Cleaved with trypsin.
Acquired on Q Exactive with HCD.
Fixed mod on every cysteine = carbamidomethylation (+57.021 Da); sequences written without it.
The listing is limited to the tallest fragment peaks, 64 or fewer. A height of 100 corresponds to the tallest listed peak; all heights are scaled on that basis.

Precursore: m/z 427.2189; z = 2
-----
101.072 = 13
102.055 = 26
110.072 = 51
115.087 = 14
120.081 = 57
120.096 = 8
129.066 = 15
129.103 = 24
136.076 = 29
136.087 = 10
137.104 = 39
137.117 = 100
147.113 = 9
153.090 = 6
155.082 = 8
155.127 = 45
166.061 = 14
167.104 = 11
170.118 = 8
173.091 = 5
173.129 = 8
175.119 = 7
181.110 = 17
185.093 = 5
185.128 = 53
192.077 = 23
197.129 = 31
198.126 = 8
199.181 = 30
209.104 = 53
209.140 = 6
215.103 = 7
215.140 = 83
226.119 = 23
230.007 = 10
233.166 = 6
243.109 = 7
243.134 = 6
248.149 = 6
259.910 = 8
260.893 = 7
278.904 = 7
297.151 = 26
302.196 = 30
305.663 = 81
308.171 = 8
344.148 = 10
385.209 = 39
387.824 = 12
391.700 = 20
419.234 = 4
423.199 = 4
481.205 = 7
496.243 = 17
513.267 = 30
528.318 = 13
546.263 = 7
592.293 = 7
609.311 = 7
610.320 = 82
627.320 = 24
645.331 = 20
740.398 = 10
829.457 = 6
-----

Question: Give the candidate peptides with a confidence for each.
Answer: AHVDEFK[Label:13C(6)15N(2)] (confidence 0.99)

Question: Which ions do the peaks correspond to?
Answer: 102.055 (imm(E)) | 110.072 (imm(H)) | 120.081 (imm(F)) | 137.117 (y1-H2O) | 155.127 (y1) | 181.110 (a2) | 209.104 (b2) | 302.196 (y2) | 308.171 (b3) | 344.148 (int VDE) | 391.700 (y6^2) | 423.199 (b4) | 481.205 (int HVDE) | 546.263 (y4) | 627.320 (y5-H2O) | 645.331 (y5)

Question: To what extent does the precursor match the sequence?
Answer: Since the calculated m/z is 427.2183, the error works out to +1.3 ppm.

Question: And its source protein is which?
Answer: UTP--glucose-1-phosphate uridylyltransferase (UGP2, Q16851, Homo sapiens), residues 313 to 319.

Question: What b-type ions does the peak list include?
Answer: b2, b3 and b4.

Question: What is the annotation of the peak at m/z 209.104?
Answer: m/z 209.104, ion b2, the first 2 residues (AH), charge 1+.